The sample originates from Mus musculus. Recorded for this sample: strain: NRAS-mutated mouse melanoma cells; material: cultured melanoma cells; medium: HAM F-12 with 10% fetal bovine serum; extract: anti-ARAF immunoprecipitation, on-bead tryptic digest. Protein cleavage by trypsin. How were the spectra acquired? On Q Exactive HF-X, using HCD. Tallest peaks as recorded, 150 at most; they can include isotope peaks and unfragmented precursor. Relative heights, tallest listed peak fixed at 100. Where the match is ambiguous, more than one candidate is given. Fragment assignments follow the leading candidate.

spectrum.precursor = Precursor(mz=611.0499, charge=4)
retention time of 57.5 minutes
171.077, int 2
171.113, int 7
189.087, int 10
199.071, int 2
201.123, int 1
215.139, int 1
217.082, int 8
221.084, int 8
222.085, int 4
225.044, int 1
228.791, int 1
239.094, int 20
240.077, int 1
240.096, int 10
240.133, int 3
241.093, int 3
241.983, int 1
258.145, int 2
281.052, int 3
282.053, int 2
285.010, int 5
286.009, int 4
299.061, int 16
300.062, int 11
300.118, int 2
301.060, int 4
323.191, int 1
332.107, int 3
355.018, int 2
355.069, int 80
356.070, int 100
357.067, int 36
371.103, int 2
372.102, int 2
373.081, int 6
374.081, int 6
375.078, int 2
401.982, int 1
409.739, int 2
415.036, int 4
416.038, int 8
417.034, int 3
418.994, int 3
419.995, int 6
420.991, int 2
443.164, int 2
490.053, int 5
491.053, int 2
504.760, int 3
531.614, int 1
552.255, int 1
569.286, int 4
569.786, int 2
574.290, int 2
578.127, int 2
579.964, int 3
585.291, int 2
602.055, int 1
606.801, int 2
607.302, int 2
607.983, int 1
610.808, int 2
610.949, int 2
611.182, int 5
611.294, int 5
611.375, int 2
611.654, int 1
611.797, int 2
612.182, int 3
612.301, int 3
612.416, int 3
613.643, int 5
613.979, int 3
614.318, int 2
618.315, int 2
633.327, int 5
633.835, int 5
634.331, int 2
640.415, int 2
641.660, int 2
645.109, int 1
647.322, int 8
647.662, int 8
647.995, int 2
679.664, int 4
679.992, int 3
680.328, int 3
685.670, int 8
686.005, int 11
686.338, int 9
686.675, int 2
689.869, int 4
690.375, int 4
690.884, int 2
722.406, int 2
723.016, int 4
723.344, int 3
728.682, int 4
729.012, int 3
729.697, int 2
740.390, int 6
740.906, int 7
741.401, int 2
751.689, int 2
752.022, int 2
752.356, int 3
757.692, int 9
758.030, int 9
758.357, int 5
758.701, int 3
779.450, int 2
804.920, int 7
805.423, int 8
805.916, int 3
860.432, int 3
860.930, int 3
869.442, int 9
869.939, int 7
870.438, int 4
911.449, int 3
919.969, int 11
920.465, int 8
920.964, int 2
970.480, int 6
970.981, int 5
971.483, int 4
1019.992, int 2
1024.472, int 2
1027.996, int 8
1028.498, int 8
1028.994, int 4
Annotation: 323.191 = y6++, 504.760 = y9++ +SFE, 569.286 = y10++ +E, 633.327 = y11++ +K, 689.869 = y12++ +L, 740.390 = y13++ +T, 804.920 = y14++ +E, 869.442 = y15++ +E, 579.964 = y15+++, 919.969 = y16++ +T, 613.643 = y16+++, 970.480 = y17++ +T, 647.322 = y17+++, 1027.996 = y18++ +D, 685.670 = y18+++, 728.682 = y19+++ +E, 757.692 = y20+++ +S, 171.113 = b2 +GL, 258.145 = b3 +S, 860.432 = y15-H2O++, 911.449 = y16-NH3++, 240.133 = b3-H2O, 606.801 = prec-NH3++++, 332.107 = internal SED, 569.786 = y10++ M+1, 613.979 = y16+++ M+1, 614.318 = y16+++ M+2, 647.662 = y17+++ M+1, 647.995 = y17+++ M+2, 686.005 = y18+++ M+1, 686.338 = y18+++ M+2, 686.675 = y18+++ M+3, 690.375 = y12++ M+1, 729.012 = y19+++ M+1, 758.030 = y20+++ M+1, 805.423 = y14++ M+1, 860.930 = y15-H2O++ M+1, 869.939 = y15++ M+1, 870.438 = y15++ M+2, 920.465 = y16++ M+1, 920.964 = y16++ M+2, 970.981 = y17++ M+1, 971.483 = y17++ M+2, 1028.498 = y18++ M+1, 1028.994 = y18++ M+2
Hits: {"GLSEDTTEETLKESFEGSVRAR": "near certain, 99%"}
Molecular formula: C101H165N29O41 | Monoisotopic mass: 2440.1718 Da | Bond coverage: 13 of 21 | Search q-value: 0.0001 | From protein: Nucleolin (Ncl, P09405) | Protein positions: 575-596 | Species: Mus musculus | Neutral mass: 2440.170 Da | Residues the ladder does not order: G1-L2, S14-E16, G17-R22